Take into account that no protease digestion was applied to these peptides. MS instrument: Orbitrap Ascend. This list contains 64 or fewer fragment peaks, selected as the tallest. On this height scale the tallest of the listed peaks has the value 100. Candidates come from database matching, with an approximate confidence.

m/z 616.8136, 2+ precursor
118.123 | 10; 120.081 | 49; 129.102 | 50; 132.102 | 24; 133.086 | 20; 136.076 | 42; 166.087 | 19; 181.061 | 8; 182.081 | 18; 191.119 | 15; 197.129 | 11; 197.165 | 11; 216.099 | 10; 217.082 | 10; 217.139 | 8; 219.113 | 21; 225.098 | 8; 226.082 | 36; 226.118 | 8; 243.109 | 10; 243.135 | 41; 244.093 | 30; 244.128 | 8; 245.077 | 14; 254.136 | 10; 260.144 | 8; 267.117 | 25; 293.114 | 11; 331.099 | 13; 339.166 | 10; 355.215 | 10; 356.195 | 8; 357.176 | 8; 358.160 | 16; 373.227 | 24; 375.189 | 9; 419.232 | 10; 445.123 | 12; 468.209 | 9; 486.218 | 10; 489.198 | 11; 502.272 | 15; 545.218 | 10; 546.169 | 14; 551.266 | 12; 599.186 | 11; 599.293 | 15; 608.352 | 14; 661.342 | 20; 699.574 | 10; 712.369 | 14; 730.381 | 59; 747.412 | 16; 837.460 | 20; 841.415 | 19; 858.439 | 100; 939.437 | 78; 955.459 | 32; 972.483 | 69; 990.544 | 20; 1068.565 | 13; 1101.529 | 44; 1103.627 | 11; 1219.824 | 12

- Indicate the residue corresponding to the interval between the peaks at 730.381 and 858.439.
  With a residue mass of 128.059, glutamine (Q) matches the gap of 128.058.

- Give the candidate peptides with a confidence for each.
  {"KMIEDLQNEL": 0.99}

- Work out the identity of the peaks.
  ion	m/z
b7	858.44
b8	972.48
b6	730.38
b9	1101.53
y2-H2O	243.14
internal NE-H2O	226.08
b8-NH3	955.46
internal NE	244.09
y1	132.10
b3	373.23
b7-NH3	841.42
y3-NH3	358.16
b4	502.27
b6-H2O	712.37
internal ED	245.08
b9^2	551.27
y4-NH3	486.22
internal NE-CO	216.10
b3-H2O	355.22
internal ED-CO	217.08
internal QN	243.11
y3	375.19
y3-H2O	357.18
b2	260.14
internal LQN	356.20

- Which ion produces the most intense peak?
  The peak at m/z 858.439 comes from b7, that is, the first 7 residues (KMIEDLQ), charge 1+.

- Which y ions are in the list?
  y1 and y3.

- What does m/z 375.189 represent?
  m/z 375.189: y3, the last 3 residues (NEL), charge 1+.

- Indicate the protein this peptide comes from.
  Structural maintenance of chromosomes protein 5 (SMC5, Q8IY18), residues 378 to 387.